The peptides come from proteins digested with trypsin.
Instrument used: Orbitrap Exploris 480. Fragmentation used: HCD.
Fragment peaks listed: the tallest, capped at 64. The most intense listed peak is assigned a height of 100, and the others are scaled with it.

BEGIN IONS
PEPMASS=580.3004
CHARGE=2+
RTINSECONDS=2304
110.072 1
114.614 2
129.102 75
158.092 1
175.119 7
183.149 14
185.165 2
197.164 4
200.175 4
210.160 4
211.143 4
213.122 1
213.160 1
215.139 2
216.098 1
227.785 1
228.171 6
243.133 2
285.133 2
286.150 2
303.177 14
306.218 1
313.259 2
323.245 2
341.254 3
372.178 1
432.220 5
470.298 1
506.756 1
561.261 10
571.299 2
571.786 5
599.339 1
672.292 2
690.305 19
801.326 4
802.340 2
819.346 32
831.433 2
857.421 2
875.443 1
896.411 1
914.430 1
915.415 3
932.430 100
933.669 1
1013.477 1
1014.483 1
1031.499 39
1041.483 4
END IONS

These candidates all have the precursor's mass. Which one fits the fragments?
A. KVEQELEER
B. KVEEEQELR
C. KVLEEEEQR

Answer: C

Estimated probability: 99%
Assignments: 932.430 y7, 1031.499 y8, 819.346 y6, 690.305 y5, 303.177 y2, 561.261 y4, 175.119 y1, 228.171 b2, 432.220 y3, 571.786 precursor-NH3++, 210.160 b2-H2O, 211.143 b2-NH3, 200.175 a2, 341.254 b3, 323.245 b3-H2O, 313.259 a3, 286.150 y2-NH3, 672.292 y5-H2O, 243.133 internal LE, 215.139 internal LE-CO, 185.165 internal VL-CO, 571.299 precursor-H2O++, 857.421 b7, 158.092 y1-NH3, 372.178 internal LEE, 599.339 b5, 213.160 internal VL, 470.298 b4